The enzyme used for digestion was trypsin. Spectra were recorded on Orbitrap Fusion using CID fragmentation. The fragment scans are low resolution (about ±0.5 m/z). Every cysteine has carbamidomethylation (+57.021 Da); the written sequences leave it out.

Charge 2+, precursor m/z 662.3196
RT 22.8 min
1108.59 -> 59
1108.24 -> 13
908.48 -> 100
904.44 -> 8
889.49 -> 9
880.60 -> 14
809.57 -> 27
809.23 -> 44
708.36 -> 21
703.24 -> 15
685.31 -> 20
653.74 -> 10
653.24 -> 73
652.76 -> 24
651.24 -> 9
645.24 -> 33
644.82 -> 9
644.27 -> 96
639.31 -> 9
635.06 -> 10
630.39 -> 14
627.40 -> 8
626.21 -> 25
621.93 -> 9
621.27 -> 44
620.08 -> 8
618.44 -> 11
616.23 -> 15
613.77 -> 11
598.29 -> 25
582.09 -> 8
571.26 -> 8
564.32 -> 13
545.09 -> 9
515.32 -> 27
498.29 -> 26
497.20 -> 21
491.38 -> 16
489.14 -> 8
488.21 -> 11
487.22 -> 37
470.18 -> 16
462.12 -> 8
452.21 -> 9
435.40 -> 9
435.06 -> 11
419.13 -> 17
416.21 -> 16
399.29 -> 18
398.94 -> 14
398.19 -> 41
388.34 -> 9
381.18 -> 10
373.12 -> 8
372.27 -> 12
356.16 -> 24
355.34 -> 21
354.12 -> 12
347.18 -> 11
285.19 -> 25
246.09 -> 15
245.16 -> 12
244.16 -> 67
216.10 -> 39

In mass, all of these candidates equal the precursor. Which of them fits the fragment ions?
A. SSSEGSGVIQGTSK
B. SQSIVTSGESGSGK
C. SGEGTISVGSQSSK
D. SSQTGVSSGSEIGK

B
b and y ions that find a matching peak: 1 for A, 14 for B, 4 for C and 1 for D.

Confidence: 99%
Peak identities: 908.48 y10+, 653.24 prec-H2O++, 1108.59 y12+, 809.23 y9+, 621.27 y7+, 398.19 b4-H2O+, 216.10 b2+, 515.32 b5+, 498.29 b5-NH3+, 598.29 b6-H2O+, 285.19 b3-H2O+, 708.36 y8+, 685.31 b7-H2O+, 416.21 b4+, 616.23 b6+, 564.32 y6+, 435.40 y5+, 889.49 b9+, 388.34 a4+